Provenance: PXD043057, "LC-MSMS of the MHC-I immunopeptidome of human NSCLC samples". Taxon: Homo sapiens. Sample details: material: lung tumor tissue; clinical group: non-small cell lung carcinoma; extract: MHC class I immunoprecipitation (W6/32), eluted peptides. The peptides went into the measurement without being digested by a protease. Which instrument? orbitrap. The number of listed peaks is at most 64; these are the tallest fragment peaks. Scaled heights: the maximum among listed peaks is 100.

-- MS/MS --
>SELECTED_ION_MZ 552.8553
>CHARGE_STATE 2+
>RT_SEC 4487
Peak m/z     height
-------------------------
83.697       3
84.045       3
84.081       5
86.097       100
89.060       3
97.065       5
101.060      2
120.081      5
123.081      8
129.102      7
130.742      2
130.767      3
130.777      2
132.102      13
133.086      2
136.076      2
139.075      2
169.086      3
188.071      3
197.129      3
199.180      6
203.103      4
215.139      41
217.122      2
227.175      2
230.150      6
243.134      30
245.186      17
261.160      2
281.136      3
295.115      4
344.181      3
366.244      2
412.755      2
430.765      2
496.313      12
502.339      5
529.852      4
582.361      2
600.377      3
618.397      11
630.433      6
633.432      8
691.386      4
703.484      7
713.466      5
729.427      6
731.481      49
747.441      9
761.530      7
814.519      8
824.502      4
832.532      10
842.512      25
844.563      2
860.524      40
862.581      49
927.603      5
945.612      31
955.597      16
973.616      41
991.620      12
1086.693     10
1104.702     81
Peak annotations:
132.102 → y1
245.186 → y2
633.432 → y5
761.530 → y6
862.581 → y7
991.620 → y8
496.313 → y8^2
243.134 → b2
344.181 → b3
600.377 → b5
747.441 → b6
860.524 → b7
430.765 → b7^2
973.616 → b8
227.175 → y2-18
844.563 → y7-18
582.361 → b5-18
729.427 → b6-18
842.512 → b7-18
955.597 → b8-18
215.139 → a2
832.532 → a7
945.612 → a8
1104.702 → precursor
230.150 → TK internal
261.160 → FL internal
502.339 → KFLL internal
84.045 → imm E-18
84.081 → imm K-17
86.097 → imm L/I
120.081 → imm F
Best hit: IETKKFLLI
Assignment confidence: 99%
Modifications: none; Chemical formula: C54H93N11O13; Calculated mass: 1103.6954 Da; Error: +0.6 ppm; Intensity explained: 76%; Bonds covered: 8 of 8; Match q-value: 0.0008; Source protein: Interleukin-7 receptor subunit alpha (IL7R, P16871); Organism: Homo sapiens